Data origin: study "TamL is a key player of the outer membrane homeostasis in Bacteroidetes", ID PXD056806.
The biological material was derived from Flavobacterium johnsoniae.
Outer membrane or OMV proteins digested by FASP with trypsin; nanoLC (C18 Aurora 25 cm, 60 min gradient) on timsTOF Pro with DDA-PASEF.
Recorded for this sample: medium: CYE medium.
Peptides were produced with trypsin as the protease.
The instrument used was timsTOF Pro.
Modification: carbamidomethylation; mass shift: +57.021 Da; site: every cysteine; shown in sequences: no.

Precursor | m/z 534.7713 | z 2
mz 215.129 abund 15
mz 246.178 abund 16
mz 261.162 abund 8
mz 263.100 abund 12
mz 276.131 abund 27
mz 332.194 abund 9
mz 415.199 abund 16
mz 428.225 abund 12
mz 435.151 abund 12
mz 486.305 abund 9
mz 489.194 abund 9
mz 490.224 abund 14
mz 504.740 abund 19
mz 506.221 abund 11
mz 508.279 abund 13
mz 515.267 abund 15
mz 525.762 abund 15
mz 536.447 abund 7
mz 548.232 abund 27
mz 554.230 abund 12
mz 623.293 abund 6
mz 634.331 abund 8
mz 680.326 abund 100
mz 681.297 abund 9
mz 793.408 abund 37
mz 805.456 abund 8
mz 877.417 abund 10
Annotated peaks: 246.178 = y2, 263.100 = internal DF, 276.131 = b3, 332.194 = internal AFL, 428.225 = b5-H2O, 435.151 = internal GDFD, 508.279 = y4, 525.762 = prec-H2O²⁺, 623.293 = y5, 680.326 = y6, 793.408 = y7
Potential peptides:
1) GAFLGDFDVK: very high, 99%
Modified residues: none
Calculated mass: 1067.5288 Da
Intensity explained: 57%
Backbone bonds with an ion: 5 of 9
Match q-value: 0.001
From protein: Outer membrane protein beta-barrel domain-containing protein (Fjoh_0125, A5FNR0)
Location: 81-90
Species: Flavobacterium johnsoniae
Cleavage: one end was not made by the enzyme